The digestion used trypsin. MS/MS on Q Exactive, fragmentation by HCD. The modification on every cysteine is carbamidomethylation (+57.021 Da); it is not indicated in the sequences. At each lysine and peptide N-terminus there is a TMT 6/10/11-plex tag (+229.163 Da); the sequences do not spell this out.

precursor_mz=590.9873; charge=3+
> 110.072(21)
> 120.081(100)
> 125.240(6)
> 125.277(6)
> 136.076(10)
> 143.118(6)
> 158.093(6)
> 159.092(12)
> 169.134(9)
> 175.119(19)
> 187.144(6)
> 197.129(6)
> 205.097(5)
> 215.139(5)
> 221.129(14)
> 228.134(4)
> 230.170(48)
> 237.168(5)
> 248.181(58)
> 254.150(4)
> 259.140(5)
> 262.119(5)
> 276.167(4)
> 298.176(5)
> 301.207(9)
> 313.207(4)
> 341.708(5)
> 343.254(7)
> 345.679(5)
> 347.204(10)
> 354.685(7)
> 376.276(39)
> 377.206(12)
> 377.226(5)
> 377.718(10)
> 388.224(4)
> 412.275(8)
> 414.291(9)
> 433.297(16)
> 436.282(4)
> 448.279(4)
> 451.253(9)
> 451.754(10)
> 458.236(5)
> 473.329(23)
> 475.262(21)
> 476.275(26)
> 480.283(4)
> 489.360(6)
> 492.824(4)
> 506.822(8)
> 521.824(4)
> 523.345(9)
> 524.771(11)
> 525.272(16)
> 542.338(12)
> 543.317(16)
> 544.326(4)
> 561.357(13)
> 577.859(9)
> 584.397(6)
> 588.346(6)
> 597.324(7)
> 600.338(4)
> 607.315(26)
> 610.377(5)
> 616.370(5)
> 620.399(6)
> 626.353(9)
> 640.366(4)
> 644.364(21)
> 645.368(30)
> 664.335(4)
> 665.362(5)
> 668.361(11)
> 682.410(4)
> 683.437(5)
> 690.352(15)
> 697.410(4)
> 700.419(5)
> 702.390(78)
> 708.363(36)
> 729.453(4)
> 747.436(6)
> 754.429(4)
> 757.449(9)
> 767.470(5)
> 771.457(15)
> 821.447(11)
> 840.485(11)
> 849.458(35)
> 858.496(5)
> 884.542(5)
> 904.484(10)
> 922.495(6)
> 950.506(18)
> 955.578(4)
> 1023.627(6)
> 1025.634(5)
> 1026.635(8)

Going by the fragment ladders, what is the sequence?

The neutral mass calculated from the precursor m/z 590.9873 and charge 3+ is 1769.940 Da.

y ions read from the C-terminal end; the starting point is water plus a proton (19.018):
y1 175.119: +156.101 = R
y2 276.167: +101.048 = T
y3 347.204: +71.037 = A
y4 475.262: +128.058 = Q
y5 588.346: +113.084 = L/I
y6 645.368: +57.022 = G
y7 702.390: +57.022 = G
y8 849.458: +147.068 = F
y9 950.506: +101.048 = T
What remains between the final y ion and the whole peptide (MH+)? 820.44 = an unresolved gap

The b ions, taken from the N-terminus, build up from a proton (1.007):
b1 377.206: +376.199 = M(+15.99) with the terminal +229.16
b2 476.275: +99.069 = V
b3 607.315: +131.040 = M
b4 708.363: +101.048 = T
b5 821.447: +113.084 = L/I
b6 922.495: +101.048 = T

The assignment is M[+15.9949]VMTLTFGGIQATR, and calculation gives its mass as 1769.937 Da. These steps cannot tell L from I.

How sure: 0.99
Peak identities: {"immonium F": 120.081, "y1-NH3": 158.093, "y1": 175.119, "int TL-CO": 187.144, "int TL-H2O": 197.129, "int FG": 205.097, "int TL": 215.139, "int GGI": 228.134, "cleaved tag": 230.170, "y2-NH3": 259.140, "int FGG": 262.119, "y2": 276.167, "y3": 347.204, "b1": 377.206, "b2-CH4SO": 412.275, "a2": 448.279, "y4-NH3": 458.236, "y4": 475.262, "b2": 476.275, "b3-CH4SO": 543.317, "y5": 588.346, "b3": 607.315, "b4-CH4SO": 644.364, "y6": 645.368, "b4-H2O": 690.352, "y7": 702.390, "b4": 708.363, "b5-CH4SO": 757.449, "b5": 821.447, "y8": 849.458, "b6-CH4SO": 858.496, "b6-H2O": 904.484, "b6": 922.495, "y9": 950.506}